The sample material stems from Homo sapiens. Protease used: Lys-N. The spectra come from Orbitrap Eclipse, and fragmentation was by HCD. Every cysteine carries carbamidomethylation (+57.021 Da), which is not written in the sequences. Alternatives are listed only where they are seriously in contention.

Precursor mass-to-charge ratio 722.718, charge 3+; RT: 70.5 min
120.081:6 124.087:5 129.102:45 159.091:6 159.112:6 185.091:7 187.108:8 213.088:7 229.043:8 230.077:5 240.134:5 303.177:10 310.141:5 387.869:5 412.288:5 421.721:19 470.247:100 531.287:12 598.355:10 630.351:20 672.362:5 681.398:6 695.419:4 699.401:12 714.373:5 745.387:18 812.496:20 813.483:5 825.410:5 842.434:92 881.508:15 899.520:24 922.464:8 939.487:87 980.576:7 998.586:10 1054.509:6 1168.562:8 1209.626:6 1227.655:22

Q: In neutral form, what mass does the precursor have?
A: Computed: 2165.132 Da. Method: (m/z − 1.00728) × 3.

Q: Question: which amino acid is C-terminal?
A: Residue: glutamine (Q).

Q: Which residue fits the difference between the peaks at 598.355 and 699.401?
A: The gap comes to 101.046. The residue that fits is threonine (T), residue mass 101.048.

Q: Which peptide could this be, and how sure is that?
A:
1. KVLAGETLSVNDPPDVLDRQ (prob. 99%)

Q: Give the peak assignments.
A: 470.247 -> y8^2+, 842.434 -> y7, 939.487 -> y8, 899.520 -> b9, 1227.655 -> b12, 630.351 -> y5, 421.721 -> y7^2+, 745.387 -> y6, 881.508 -> b9-H2O, 699.401 -> b7, 531.287 -> y4, 998.586 -> b10, 303.177 -> y2, 598.355 -> b6, 187.108 -> internal SV, 922.464 -> y8-NH3, 1168.562 -> y10, 980.576 -> b10-H2O, 185.091 -> internal DP-CO, 213.088 -> internal DP, 159.112 -> internal SV-CO, 681.398 -> b7-H2O, 1054.509 -> y9, 825.410 -> y7-NH3, 412.288 -> b4, 310.141 -> internal DPP, 230.077 -> internal ND

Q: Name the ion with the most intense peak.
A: You are looking at y8^2+ at m/z 470.247, which corresponds to the last 8 residues (PPDVLDRQ), charge 2+.

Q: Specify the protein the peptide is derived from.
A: Interleukin enhancer-binding factor 3 (ILF3, Q12906), residues 182 to 201.

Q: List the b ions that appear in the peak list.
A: b4, b6, b7, b9, b10 and b12.

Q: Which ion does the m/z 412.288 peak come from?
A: m/z 412.288: b4, the first 4 residues (KVLA), charge 1+.